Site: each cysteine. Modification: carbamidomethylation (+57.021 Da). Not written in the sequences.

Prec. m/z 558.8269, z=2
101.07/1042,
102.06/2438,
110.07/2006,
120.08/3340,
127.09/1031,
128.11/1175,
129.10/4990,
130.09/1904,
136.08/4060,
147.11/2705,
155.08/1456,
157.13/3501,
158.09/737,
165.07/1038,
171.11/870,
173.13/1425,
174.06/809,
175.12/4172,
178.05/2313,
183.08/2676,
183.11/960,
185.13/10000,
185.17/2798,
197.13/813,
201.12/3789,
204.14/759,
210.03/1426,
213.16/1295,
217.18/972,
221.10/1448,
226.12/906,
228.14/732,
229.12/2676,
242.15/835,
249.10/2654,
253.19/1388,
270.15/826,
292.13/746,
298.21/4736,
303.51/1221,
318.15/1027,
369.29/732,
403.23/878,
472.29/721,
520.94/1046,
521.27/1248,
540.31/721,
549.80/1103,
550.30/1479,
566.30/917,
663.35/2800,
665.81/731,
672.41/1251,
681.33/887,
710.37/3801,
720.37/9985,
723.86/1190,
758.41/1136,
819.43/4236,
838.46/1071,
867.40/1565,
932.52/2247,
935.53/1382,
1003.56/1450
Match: IALVGPYGQAK [99%]
Mods: none | Elemental formula: C52H85N13O14 | Error: +4.8 ppm | Share of listed intensity explained: 52% | Backbone bonds with an ion: 8 of 10 | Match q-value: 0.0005 | Source protein: ATP-binding cassette domain-containing protein (KB449_04080, A0ABT6TBA8) | Position in protein: 348-358 | Order not shown by the fragments: G8-A10
Identified fragments: 147.11 is y1 | 403.23 is y4 | 566.30 is y5 | 663.35 is y6 | 720.37 is y7 | 819.43 is y8 | 932.52 is y9 | 1003.56 is y10 | 185.13 is b2 | 298.21 is b3 | 129.10 is y1-18 | 130.09 is y1-17 | 201.12 is y2-17 | 157.13 is a2 | 127.09 is internal-GP-28 | 155.08 is internal-GP | 185.17 is internal-LV-28 | 213.16 is internal-LV | 318.15 is internal-GPY | 101.07 is Q immonium | 136.08 is Y immonium

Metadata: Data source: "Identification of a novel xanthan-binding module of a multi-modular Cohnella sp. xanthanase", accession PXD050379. organism=Cohnella sp. Conditions of this sample: strain: 56 VKM B-36720; genome: JAZDQE000000000; material: culture supernatant (secretome); extract: in-gel tryptic digest. Peptides were produced with trypsin as the protease. Mass spectrometer Q Exactive HF, fragmentation HCD.